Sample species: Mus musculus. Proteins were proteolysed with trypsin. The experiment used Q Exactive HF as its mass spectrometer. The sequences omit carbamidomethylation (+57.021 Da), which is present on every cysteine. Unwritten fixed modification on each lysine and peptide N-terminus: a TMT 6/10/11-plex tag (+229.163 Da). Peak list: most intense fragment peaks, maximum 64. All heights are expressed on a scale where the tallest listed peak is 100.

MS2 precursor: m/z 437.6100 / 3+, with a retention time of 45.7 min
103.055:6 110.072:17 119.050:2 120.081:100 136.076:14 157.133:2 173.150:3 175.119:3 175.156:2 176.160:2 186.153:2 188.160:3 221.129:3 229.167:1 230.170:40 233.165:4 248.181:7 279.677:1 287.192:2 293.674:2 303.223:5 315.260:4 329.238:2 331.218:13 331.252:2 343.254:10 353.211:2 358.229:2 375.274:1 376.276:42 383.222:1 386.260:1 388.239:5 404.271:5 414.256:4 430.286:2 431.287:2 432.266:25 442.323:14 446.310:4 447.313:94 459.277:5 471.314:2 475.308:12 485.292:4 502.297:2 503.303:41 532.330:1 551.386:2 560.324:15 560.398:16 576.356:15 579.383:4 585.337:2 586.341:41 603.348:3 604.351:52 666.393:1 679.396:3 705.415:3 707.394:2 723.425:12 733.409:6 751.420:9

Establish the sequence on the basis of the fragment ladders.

Precursor: m/z 437.6100; charge: 3+; neutral mass: 1309.808 Da.

Start at 19.018 (water plus a proton) and follow the y series from the C-terminus:
y1 376.276: +357.258 = K(+229.16)
y2 447.313: +71.037 = A
y3 560.398: +113.085 = L/I
Mass difference, last y ion to MH+: 750.42 = residues not identified by this step

From the N-terminus, the b series, with one proton (1.007) as its origin:
b1 331.218: +330.211 = T with the terminal +229.16
b2 432.266: +101.048 = T
b3 503.303: +71.037 = A
b4 604.351: +101.048 = T
b5 751.420: +147.069 = F
The whole peptide (MH+ - H2O) lies 541.38 above the last b ion, matching residues not identified by this step

With a calculated mass of 1309.801 Da, TTATFIAK is the matched peptide. These steps cannot tell L from I.

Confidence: 99%
Annotated peaks: [(376.276, "y1"), (447.313, "y2"), (560.398, "y3"), (331.218, "b1"), (432.266, "b2"), (503.303, "b3"), (604.351, "b4"), (751.420, "b5"), (430.286, "y2-NH3"), (414.256, "b2-H2O"), (485.292, "b3-H2O"), (586.341, "b4-H2O"), (733.409, "b5-H2O"), (303.223, "a1"), (404.271, "a2"), (475.308, "a3"), (576.356, "a4"), (723.425, "a5"), (120.081, "imm. F"), (230.170, "intact tag")]